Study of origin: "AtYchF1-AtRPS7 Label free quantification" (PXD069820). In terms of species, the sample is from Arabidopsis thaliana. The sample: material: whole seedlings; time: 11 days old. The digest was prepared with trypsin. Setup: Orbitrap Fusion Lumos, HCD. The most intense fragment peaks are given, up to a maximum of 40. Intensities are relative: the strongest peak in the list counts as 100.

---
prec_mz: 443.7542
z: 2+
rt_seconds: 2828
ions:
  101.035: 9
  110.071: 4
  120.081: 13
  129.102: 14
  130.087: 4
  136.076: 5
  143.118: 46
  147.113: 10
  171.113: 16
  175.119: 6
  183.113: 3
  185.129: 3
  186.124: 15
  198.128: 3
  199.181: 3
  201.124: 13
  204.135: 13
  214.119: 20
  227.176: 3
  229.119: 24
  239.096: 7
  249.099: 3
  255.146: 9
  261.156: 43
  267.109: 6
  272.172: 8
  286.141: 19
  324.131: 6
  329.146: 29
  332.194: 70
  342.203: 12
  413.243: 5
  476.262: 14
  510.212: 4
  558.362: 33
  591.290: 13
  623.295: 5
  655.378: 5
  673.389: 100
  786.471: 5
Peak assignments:
- 147.113: y1 +K
- 204.135: y2 +G
- 261.156: y3 +G
- 332.194: y4 +A
- 558.362: y6 +LI
- 673.389: y7 +D
- 786.471: y8 +I
- 101.035: b1 +[+43.0058]-G
- 214.119: b2 +I
- 329.146: b3 +D
- 129.102: y1-H2O
- 130.087: y1-NH3
- 655.378: y7-H2O
- 186.124: a2
- 185.129: int IA
- 199.181: int LI-CO
- 201.124: int ID-CO
- 227.176: int LI
- 229.119: int ID
- 342.203: int IDL
- 413.243: int DLIA
What it could be:
- [+43.0058]-GIDLIAGGK	85%
Mods: carbamylation on the N-terminus; Calculated monoisotopic mass: 885.4920 Da; Precursor error: +2.1 ppm; Intensity explained: 70%; Measured neutral mass: 885.494 Da; Order taken from the database: none